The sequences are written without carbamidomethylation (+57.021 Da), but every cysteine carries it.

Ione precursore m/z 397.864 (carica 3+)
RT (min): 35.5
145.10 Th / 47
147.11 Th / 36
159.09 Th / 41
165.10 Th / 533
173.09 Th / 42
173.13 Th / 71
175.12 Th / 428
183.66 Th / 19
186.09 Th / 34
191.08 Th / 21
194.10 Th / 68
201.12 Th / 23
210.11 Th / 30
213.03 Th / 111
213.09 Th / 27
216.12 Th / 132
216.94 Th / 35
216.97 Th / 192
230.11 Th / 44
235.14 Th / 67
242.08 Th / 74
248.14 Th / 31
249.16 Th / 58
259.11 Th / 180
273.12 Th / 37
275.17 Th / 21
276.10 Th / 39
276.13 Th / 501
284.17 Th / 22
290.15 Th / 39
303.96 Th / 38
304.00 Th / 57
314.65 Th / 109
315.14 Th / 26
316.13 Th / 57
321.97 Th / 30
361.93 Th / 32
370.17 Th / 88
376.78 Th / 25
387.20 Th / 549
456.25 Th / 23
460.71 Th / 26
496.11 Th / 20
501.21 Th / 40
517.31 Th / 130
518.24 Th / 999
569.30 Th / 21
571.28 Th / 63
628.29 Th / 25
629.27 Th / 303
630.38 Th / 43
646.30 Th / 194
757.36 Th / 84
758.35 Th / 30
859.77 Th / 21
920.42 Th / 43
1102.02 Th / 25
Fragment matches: a2 (145.10), y1 (147.11), imm(W) (159.09), b2 (173.09), y2 (284.17), y4 (456.25), y7^2 (460.71), y5 (571.28), y6 (757.36), y7 (920.42)
Plausible peptides:
#1 ATVYWDATHK	90%
Elemental formula: C55H78N14O16
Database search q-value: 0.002
Protein: Phospholipase B-like (plbd1a, B3DJ80)
Location: 25-34
Neutral mass: 1190.570 Da
Residues the ladder does not order: A1-T2, A7-T8

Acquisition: The sample comes from Danio rerio. Recorded for this sample: material: photoreceptor outer segments (retina); genotype: bbs1 knockout; time: adult, 5 months; extract: sucrose gradient enriched outer segments. Protein cleavage by trypsin. Setup: Q Exactive HF, HCD.